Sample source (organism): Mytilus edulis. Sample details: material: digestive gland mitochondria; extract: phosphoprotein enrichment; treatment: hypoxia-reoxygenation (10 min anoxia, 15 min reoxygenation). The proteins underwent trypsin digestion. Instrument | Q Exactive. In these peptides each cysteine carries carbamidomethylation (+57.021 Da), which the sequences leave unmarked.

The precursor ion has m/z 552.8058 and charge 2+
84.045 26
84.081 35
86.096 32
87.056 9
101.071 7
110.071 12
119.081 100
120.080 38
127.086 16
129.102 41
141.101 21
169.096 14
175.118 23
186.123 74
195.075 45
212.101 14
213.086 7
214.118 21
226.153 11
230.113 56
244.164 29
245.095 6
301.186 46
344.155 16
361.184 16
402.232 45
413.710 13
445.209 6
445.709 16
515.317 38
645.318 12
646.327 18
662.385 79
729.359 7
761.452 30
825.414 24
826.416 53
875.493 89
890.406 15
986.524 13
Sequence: TQNVFLTGPK
Certainty: secure, 99%
Molecular formula: C50H81N13O15 | Calculated monoisotopic mass: 1103.5975 Da | Precursor error: -0.4 ppm | Matched intensity: 66% | Bonds covered: 7 of 9 | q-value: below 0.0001 | Precursor neutral mass: 1103.597 Da | Order not shown by the fragments: T1-Q2, P9-K10
Annotated peaks:
* 244.164 = y2+
* 301.186 = y3+
* 402.232 = y4+
* 515.317 = y5+
* 662.385 = y6+
* 761.452 = y7+
* 875.493 = y8+
* 230.113 = b2+
* 344.155 = b3+
* 129.102 = y1-H2O+
* 226.153 = y2-H2O+
* 986.524 = y9-NH3+
* 212.101 = b2-H2O+
* 213.086 = b2-NH3+
* 186.123 = int NV-CO
* 214.118 = int NV
* 361.184 = int NVF
* 84.045 = imm. Q-NH3
* 84.081 = imm. K-NH3
* 86.096 = imm. L/I
* 87.056 = imm. N
* 101.071 = imm. Q
* 120.080 = imm. F